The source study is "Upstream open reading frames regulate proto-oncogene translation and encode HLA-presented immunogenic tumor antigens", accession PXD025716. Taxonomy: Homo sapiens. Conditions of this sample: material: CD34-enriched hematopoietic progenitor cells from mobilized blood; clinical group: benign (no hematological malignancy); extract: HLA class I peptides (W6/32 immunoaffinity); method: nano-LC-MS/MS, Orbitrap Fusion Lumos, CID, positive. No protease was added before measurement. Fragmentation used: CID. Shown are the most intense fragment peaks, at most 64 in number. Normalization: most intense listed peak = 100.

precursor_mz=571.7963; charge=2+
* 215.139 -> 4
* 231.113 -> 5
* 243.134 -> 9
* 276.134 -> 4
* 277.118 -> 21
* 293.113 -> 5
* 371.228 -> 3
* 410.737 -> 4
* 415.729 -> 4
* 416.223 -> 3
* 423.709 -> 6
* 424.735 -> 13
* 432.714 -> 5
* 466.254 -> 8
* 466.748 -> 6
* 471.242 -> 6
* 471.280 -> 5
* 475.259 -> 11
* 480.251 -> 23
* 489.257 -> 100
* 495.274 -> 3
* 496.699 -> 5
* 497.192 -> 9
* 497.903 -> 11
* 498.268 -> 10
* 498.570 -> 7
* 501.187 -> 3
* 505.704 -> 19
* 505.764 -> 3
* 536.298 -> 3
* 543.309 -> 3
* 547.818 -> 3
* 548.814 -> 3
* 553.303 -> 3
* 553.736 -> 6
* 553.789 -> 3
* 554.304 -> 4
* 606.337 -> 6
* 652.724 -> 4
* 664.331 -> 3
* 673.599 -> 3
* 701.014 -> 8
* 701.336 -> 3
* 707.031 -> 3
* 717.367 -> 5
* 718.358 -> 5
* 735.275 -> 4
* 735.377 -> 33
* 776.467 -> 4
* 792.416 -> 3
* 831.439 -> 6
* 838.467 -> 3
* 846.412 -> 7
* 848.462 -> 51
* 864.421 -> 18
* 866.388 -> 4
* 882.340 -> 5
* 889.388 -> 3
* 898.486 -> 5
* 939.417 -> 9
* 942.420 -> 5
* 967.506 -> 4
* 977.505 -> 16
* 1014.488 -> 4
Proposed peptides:
  KRASYELEF (prob. 99%)
Formula: C52H79N13O16 | Mass error: +1.1 ppm | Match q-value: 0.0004 | Organism: Homo sapiens | Precursor neutral mass: 1141.578 Da | Stretches of unproven order: R2-Y5
Peak annotations: y8 = 1014.488 | b5 = 606.337 | b6 = 735.377 | b7 = 848.462 | b7^2 = 424.735 | b8 = 977.505 | b8^2 = 489.257 | y2-H2O = 277.118 | b6-H2O = 717.367 | b6-NH3 = 718.358 | b7-NH3 = 831.439 | b7-H2O^2 = 415.729 | b7-NH3^2 = 416.223 | b8-H2O^2 = 480.251 | internal EL-CO = 215.139 | internal EL = 243.134 | internal YE = 293.113